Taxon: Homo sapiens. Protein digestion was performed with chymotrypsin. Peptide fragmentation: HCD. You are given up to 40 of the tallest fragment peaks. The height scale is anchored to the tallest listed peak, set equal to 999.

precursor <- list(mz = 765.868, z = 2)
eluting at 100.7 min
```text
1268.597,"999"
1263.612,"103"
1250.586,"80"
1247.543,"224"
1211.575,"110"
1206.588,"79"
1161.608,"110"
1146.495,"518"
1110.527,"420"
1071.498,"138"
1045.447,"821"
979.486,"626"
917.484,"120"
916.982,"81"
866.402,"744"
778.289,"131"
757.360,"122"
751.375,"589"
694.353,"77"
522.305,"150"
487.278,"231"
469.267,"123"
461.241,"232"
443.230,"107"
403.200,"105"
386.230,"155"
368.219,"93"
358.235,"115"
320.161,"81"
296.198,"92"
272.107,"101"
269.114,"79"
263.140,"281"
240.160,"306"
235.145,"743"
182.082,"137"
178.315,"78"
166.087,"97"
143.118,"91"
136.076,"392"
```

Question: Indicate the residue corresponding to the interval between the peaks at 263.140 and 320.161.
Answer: The peaks are 57.021 apart, matching glycine (G) with residue mass 57.021.

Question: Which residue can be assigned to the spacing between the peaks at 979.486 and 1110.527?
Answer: For a gap of 131.041, the match is methionine (M), with residue mass 131.040.

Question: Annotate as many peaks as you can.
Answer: 166.087 is y1, 522.305 is y4, 694.353 is y6, 751.375 is y7, 866.402 is y8, 979.486 is y9, 1110.527 is y10, 1211.575 is y11, 1268.597 is y12, 263.140 is b2, 320.161 is b3, 1250.586 is y12-18, 403.200 is b4-18, 235.145 is a2, 757.360 is prec-17^2, 136.076 is imm(Y)

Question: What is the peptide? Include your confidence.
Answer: YVGTMLDGGDLSRF
P(correct): 99%
Could also be: none found

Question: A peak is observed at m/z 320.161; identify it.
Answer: m/z 320.161 = b3; the first 3 residues (YVG), charge 1+.

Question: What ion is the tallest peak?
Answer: m/z: 1268.597 | Ion: y12 | Description: the last 12 residues (GTMLDGGDLSRF), charge 1+

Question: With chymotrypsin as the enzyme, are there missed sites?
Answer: Yes; the enzyme missed 3, after Y1, L6 and L11.

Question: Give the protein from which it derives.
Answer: Uromodulin (UMOD, P07911), residues 486 to 499.